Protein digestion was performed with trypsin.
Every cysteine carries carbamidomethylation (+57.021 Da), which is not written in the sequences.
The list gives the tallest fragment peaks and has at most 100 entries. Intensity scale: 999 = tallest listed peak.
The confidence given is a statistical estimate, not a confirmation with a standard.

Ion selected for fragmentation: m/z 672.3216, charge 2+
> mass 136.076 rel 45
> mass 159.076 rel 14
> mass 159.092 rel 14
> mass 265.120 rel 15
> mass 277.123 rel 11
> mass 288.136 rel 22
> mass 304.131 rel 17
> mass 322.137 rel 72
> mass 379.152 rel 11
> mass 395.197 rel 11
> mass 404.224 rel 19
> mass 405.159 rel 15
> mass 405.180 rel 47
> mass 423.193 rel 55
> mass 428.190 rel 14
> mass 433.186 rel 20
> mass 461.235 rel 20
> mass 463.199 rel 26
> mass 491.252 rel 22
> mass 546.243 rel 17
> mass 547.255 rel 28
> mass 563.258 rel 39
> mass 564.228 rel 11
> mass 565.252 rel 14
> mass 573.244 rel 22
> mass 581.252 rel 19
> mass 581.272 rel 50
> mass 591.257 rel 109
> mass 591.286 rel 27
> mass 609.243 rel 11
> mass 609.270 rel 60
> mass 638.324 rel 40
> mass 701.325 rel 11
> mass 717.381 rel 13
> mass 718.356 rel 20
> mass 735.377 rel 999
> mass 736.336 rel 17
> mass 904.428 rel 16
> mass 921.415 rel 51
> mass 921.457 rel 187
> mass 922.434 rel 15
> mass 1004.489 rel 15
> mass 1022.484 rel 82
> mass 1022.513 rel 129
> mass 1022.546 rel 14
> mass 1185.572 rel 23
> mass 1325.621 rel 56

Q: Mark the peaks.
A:
* 404.224 = y3 +TQR
* 491.252 = y4 +S
* 638.324 = y5 +F
* 735.377 = y6 +P
* 921.457 = y7 +W
* 461.235 = y7(2+)
* 1022.513 = y8 +T
* 1185.572 = y9 +Y
* 159.076 = b2 +TG
* 322.137 = b3 +Y
* 423.193 = b4 +T
* 609.270 = b5 +W
* 717.381 = y6-H2O
* 718.356 = y6-NH3
* 904.428 = y7-NH3
* 1004.489 = y8-H2O
* 304.131 = b3-H2O
* 405.180 = b4-H2O
* 591.257 = b5-H2O
* 581.272 = a5
* 265.120 = internal YT
* 288.136 = internal TW
* 136.076 = Imm-Y
* 159.092 = Imm-W

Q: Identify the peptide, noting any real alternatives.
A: TGYTWPFSTQR (firm)

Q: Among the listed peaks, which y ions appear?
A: y3, y4, y5, y6, y7, y8 and y9.

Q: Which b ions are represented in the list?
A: b2, b3, b4 and b5.